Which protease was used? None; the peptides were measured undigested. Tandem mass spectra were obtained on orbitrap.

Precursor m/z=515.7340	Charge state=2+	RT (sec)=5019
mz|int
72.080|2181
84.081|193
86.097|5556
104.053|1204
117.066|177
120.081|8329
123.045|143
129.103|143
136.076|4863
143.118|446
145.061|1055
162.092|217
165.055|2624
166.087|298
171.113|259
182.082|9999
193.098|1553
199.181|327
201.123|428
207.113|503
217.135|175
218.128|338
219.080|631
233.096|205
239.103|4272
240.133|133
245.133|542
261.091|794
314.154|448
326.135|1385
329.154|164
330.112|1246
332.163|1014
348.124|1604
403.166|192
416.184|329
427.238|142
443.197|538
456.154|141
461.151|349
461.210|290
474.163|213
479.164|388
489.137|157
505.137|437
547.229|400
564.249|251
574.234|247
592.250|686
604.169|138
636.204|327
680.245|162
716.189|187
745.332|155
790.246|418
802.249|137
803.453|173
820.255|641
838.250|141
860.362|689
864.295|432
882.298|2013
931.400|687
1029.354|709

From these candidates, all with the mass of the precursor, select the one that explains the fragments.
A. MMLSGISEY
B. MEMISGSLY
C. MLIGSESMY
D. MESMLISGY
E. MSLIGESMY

Answer: D
b and y ions matched: 1 for A, 3 for B, 2 for C, 7 for D and 3 for E.

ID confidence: high
Peak annotations:
ion	m/z
y1	182.08
y2	239.10
y3	326.14
b2	261.09
b3	348.12
b4	479.16
b5	592.25
b3-H2O	330.11
b4-H2O	461.15
b5-H2O	574.23
a2	233.10
a5	564.25
internal SG-CO	117.07
internal SG	145.06
internal IS	201.12
internal ML-CO	217.14
internal SM	219.08
internal ML	245.13
internal SML-H2O	314.15
internal SML	332.16
internal ESML	461.21
imm. L/I	86.10
imm. M	104.05
imm. Y	136.08